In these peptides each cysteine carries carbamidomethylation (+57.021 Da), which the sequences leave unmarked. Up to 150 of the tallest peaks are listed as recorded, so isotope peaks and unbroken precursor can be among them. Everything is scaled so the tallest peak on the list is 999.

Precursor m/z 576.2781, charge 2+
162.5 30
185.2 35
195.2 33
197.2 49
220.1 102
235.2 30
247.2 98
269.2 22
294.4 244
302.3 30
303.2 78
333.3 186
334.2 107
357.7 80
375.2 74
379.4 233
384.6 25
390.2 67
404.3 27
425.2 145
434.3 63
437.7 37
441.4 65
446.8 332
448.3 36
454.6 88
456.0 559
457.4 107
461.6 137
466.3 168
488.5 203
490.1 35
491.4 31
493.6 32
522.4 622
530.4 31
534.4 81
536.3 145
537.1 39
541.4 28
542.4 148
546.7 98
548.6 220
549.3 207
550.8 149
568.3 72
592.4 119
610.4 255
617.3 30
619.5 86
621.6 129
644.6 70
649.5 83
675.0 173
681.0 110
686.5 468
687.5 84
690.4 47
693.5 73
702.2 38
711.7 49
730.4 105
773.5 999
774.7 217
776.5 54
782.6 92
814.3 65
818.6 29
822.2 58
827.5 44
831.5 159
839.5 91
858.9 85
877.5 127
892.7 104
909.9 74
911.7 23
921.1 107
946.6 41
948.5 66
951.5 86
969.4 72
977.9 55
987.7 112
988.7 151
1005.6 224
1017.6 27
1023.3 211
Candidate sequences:
#1 [Formyl]-NVHSGSTFFK (good)
PTMs: formylation on the N-terminus | Formula: C52H74N14O16 | Calculated mass: 1150.5407 Da | Precursor error: +0.8 ppm | Matched intensity: 39% | From protein: Inter-alpha-trypsin inhibitor heavy chain H4 (ITIH4, Q14624) | Location: 617-626 | Organism: Homo sapiens | Order not shown by the fragments: N1-V2, G5-S6
Interpreted peaks:
m/z 294.4: y2
m/z 379.4: b3
m/z 441.4: y3
m/z 446.8: y8-H2O++
m/z 448.3: b4-H2O
m/z 456.0: y8++
m/z 466.3: b4
m/z 542.4: y4
m/z 592.4: b6-H2O
m/z 610.4: b6
m/z 686.5: y6
m/z 687.5: y6 isotope
m/z 693.5: b7-H2O
m/z 773.5: y7
m/z 774.7: y7 isotope
m/z 1005.6: b9

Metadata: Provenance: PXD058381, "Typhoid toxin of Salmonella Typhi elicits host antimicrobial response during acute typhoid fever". The sample is from Homo sapiens. Conditions of this sample: material: blood plasma, immunodepleted of 14 abundant proteins. Peptides were generated by digestion with trypsin. The instrument in this experiment was LTQ Orbitrap Elite; ions were fragmented by CID. The fragment scans are low resolution (about ±0.5 m/z).